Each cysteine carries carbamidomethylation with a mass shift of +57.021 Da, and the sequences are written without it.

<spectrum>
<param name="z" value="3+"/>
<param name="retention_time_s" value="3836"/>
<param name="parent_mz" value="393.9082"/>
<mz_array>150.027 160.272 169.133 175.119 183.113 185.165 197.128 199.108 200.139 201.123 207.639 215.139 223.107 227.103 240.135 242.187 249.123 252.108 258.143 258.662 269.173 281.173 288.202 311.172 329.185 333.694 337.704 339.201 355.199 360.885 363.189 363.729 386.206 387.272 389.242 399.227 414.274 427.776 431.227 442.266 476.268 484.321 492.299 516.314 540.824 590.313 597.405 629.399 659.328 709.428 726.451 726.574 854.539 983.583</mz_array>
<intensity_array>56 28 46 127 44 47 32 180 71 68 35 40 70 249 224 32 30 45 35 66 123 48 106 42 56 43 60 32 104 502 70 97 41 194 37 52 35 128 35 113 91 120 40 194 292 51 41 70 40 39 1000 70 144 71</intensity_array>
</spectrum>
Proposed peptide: VPEKPLEVLR
ID confidence: firm, 99%
Also possible: -
Modifications: none; Elemental formula: C54H94N14O15; Calculated monoisotopic mass: 1178.7023 Da; Precursor mass error: +0.4 ppm; Cleavages seen: 9 of 9; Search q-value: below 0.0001; Source protein: Hydrogenase large subunit (mbhL1, O66895); Precursor neutral mass: 1178.703 Da
Annotated peaks: a2 = 169.133 | y1 = 175.119 | b2 = 197.128 | internal PE-CO = 199.108 | internal PE = 227.103 | internal EK-H2O = 240.135 | internal EK = 258.143 | y4++ = 258.662 | y2 = 288.202 | internal PEK = 355.199 | y9+++ = 360.885 | y6++ = 363.729 | y3 = 387.272 | y7++ = 427.776 | y8++ = 492.299 | y4 = 516.314 | y9++ = 540.824 | y5 = 629.399 | y6-NH3 = 709.428 | y6 = 726.451 | y7 = 854.539 | y8 = 983.583

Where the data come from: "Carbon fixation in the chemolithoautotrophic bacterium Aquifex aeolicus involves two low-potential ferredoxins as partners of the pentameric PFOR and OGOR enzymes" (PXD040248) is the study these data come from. This sample is of Aquifex aeolicus origin. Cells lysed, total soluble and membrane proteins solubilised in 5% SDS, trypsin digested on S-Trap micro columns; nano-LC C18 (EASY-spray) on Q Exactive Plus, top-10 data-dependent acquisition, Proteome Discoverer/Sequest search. The sample: strain: VF5; material: cells; medium: SME mineral medium with H2/CO2 and thiosulfate; time: late exponential phase; extract: soluble fraction. The proteins underwent trypsin digestion. The experiment used HCD for fragmentation.